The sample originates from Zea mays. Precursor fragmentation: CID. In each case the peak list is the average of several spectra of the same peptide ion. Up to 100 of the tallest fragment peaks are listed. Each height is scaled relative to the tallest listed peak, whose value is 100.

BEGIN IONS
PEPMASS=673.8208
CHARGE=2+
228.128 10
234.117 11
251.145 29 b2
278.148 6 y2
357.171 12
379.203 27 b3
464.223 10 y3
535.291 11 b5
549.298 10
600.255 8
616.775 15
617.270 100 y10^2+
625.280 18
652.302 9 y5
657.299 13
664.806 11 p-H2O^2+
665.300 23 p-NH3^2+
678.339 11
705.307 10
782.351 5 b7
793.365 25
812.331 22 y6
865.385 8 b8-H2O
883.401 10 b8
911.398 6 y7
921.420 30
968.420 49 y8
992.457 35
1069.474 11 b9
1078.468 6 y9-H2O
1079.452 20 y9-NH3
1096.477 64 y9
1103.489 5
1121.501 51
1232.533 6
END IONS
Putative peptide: IHQGVC(cam)STWMK (high)
Mods: carbamidomethylation on C6
Molecular formula: C58H91N17O16S2
Intensity explained: 61%
Backbone bonds with an ion: 9 of 10